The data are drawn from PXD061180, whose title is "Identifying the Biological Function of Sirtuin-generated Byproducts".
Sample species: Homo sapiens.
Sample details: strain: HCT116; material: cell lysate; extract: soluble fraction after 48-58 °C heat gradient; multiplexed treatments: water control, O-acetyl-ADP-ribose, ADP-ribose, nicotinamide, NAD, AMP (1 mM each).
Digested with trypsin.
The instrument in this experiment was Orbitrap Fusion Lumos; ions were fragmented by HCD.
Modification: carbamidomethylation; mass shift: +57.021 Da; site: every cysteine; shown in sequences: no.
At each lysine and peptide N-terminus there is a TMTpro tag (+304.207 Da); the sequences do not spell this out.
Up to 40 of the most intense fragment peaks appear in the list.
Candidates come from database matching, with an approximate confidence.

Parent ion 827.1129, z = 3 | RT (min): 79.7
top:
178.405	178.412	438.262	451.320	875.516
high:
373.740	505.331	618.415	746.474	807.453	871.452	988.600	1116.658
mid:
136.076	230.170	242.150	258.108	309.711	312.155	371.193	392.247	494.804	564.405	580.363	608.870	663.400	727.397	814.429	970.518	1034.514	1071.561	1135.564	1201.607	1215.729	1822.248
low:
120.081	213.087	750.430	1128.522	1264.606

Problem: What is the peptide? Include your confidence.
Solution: SILQELQVETYGSM(+15.99)EK (near certain, 99%)

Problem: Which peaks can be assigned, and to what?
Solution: y1+ +K at 451.32; y2+ +E at 580.36; y3+ +M(+15.99) at 727.40; y4+ +S at 814.43; y5+ +G at 871.45; y6+ +Y at 1034.51; y7+ +T at 1135.56; y8+ +E at 1264.61; b1+ +S at 392.25; b2+ +I at 505.33; b3+ +L at 618.42; b4+ +Q at 746.47; b5+ +E at 875.52; b6+ +L at 988.60; b7+ +Q at 1116.66; b8+ +V at 1215.73; y3-CH4SO+ at 663.40; y4-CH4SO+ at 750.43; y5-CH4SO+ at 807.45; y6-CH4SO+ at 970.52; y7-CH4SO+ at 1071.56; int LQ at 242.15; int QE at 258.11; int LQE at 371.19; Imm-Y at 136.08

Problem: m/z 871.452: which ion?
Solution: The signal at m/z 871.452 is annotated y5+: the last 5 residues (GSMEK), charge 1+.

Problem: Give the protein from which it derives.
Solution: 26S proteasome non-ATPase regulatory subunit 12 (PSMD12, O00232), residues 164 to 179.

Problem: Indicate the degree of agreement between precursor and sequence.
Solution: Taking 827.1130 as the calculated m/z, the error equals -0.2 ppm.

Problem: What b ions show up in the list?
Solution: b1, b2, b3, b4, b5, b6, b7 and b8.